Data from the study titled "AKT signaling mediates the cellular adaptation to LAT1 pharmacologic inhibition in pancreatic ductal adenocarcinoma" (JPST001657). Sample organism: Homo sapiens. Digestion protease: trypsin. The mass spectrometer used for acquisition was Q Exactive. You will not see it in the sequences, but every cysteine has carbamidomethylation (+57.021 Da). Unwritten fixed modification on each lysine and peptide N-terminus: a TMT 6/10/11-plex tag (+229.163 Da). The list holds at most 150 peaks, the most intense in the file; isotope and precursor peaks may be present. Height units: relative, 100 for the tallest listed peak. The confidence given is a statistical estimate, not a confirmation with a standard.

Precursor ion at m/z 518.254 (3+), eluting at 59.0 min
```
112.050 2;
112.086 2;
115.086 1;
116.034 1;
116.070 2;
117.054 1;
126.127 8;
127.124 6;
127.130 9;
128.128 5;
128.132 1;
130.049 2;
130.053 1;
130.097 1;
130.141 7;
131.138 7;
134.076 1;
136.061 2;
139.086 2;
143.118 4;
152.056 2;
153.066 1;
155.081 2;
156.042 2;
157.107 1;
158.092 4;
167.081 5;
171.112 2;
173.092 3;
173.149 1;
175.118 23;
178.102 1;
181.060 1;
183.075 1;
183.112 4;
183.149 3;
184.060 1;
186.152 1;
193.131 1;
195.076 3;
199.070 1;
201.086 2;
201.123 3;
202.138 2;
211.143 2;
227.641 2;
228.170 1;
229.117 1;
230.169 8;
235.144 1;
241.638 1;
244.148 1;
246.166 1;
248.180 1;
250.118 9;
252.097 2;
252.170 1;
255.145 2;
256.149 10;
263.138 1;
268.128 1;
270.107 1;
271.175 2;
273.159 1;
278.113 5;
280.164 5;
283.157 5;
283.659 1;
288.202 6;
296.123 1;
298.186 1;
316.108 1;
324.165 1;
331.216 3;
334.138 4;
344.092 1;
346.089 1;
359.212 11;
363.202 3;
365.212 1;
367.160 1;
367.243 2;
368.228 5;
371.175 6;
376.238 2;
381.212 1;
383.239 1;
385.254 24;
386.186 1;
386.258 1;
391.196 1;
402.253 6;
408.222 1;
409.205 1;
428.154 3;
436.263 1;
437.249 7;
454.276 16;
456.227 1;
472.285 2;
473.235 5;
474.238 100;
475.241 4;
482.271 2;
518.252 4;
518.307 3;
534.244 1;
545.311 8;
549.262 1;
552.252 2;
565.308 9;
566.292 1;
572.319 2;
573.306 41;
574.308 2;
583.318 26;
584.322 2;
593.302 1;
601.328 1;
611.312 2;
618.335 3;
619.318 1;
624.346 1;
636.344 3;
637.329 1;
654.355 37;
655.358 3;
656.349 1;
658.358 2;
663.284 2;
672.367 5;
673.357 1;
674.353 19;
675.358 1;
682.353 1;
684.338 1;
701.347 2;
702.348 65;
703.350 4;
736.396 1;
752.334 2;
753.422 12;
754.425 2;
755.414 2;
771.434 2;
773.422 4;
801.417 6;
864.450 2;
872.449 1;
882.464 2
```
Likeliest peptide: EDVEVAES[+79.9663]PLR
Estimated confidence: high, 99%
Modifications: phosphorylation on S8
Calculated monoisotopic mass: 1551.7385 Da
Matched intensity: 74%
Bonds covered: 10 of 10
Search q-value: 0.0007
Taxon: Homo sapiens
Identified fragments: y1 (175.12), y2 (288.20), y3 (385.25), y3²⁺ (193.13), y4 (552.25), y6 (752.33), b1 (359.21), b2 (474.24), b3 (573.31), b4 (702.35), b5 (801.42), b6 (872.45), y1-H2O (157.11), y1-NH3 (158.09), y2-NH3 (271.18), y3-H2O (367.24), y3-NH3 (368.23), y4-H3PO4 (454.28), y4-H2O (534.24), y4-H3PO4²⁺ (227.64), y5-H3PO4 (583.32), y5-H2O (663.28), y6-H3PO4 (654.36), y7-H3PO4 (753.42), y8-H3PO4 (882.46), b2-H2O (456.23), b4-H2O (684.34), a1 (331.22), a3 (545.31), a4 (674.35), a5 (773.42), prec³⁺ (518.25), VA-CO internal (143.12), VA internal (171.11), AE-CO internal (173.09), AE-H2O internal (183.08), PL-CO internal (183.15), AE internal (201.09), VE-CO internal (201.12), PL internal (211.14), VE internal (229.12), imm R-NH3 (112.09), tag ion (230.17), reporter ion (126.13), reporter ion (127.12), reporter ion (127.13), reporter ion (128.13), reporter ion (128.13), reporter ion (130.14), reporter ion (131.14), y3+i (386.26), b2+i (475.24), b3+i (574.31), y5-H3PO4+i (584.32), y6-H3PO4+i (655.36), a4+i (675.36), b4+i (703.35), y7-H3PO4+i (754.43)